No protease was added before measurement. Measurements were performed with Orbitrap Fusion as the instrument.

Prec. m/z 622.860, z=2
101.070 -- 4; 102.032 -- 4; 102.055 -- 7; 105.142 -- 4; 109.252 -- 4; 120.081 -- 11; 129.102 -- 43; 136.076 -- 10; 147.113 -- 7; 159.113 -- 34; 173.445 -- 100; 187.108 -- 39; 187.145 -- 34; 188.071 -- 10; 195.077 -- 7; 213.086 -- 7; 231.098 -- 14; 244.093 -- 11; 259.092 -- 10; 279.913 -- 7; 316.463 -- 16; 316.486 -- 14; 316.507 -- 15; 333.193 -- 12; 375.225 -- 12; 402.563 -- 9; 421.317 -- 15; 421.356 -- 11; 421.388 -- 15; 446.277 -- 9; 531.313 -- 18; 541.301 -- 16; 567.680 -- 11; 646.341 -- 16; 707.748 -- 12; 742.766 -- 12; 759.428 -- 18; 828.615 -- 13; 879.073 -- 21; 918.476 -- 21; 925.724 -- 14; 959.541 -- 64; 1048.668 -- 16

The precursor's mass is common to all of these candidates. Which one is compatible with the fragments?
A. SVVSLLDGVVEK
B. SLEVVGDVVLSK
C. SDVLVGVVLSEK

A. Matching b and y ions: 7 for A, 1 for B and 1 for C.

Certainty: near certain
Annotation: 102.06 (imm E), 129.10 (y1-H2O), 147.11 (y1), 159.11 (a2), 187.11 (b2), 375.23 (y3), 531.31 (y5), 646.34 (y6), 759.43 (y7), 959.54 (y9)